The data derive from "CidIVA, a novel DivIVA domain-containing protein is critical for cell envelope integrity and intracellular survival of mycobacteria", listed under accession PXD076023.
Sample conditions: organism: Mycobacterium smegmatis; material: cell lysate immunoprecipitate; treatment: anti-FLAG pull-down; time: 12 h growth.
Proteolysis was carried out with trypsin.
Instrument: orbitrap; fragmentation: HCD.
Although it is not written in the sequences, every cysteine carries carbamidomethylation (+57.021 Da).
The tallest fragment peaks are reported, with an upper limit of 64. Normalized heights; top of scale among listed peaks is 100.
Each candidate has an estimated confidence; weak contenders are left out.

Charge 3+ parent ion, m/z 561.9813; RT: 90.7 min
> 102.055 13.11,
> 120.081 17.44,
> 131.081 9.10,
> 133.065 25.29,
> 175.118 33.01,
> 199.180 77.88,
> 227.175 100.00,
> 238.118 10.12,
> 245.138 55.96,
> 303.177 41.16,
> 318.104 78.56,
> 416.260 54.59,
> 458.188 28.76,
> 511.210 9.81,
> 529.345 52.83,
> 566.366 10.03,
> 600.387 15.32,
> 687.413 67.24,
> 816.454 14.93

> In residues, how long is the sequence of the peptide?
Peptide length = 16 residues.

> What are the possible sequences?
LLLPSASDAESALLQR - 99%

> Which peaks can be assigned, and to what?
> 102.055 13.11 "Imm-E",
> 120.081 17.44 "unassigned",
> 131.081 9.10 "unassigned",
> 133.065 25.29 "unassigned",
> 175.118 33.01 "y(1)",
> 199.180 77.88 "a(2)",
> 227.175 100.00 "b(2)",
> 238.118 10.12 "unassigned",
> 245.138 55.96 "unassigned",
> 303.177 41.16 "y(2)",
> 318.104 78.56 "unassigned",
> 416.260 54.59 "y(3)",
> 458.188 28.76 "int(PSASD)",
> 511.210 9.81 "unassigned",
> 529.345 52.83 "y(4)",
> 566.366 10.03 "unassigned",
> 600.387 15.32 "y(5)",
> 687.413 67.24 "y(6)",
> 816.454 14.93 "y(7)"

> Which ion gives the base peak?
The annotation at m/z 227.175 is b(2), which stands for the first 2 residues (LL), charge 1+.